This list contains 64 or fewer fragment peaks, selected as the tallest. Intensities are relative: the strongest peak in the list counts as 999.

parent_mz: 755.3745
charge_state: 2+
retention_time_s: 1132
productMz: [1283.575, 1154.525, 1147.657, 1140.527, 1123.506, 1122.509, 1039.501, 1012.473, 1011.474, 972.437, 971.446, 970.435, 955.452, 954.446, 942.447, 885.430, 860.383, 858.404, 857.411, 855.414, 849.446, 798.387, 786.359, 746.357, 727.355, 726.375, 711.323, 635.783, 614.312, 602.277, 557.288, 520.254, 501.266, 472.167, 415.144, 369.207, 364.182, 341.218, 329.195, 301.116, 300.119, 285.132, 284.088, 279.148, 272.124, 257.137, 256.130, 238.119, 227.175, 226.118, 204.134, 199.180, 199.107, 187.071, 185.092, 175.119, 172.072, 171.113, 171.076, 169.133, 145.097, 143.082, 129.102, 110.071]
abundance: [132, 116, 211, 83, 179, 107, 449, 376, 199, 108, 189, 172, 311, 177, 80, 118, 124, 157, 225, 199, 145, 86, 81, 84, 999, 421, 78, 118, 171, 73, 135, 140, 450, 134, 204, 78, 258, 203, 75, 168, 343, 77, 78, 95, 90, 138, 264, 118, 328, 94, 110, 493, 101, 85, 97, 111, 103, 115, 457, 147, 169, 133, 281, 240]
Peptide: ILEDPSEPQPGEAK (99%)
Modifications: none
Explained intensity: 29%
Backbone bonds with an ion: 7 of 13
From protein: Carnitine O-palmitoyltransferase 1, muscle isoform (CPT1A, A0A3Q1M507)
Position in protein: 366-379
Observed mass: 1508.734 Da
Peak annotations: 199.18 (a(2)), 501.27 (y(5)), 1039.50 (y(10)), 726.38 (y(7)), 300.12 (internal DPS), 227.18 (b(2)), 129.10 (y(1)-H2O), 855.41 (y(8)), 520.25 (y(10) 2+), 1283.58 (y(12)), 1154.53 (y(11)), 746.36 (precursor-H2O 2+), 942.45 (y(9))

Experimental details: Sample species: Bos taurus. The sample: strain: Holstein; material: rumen epithelium. The digesting enzyme was trypsin. Instrument used: Q Exactive HF. Fragmentation used: HCD.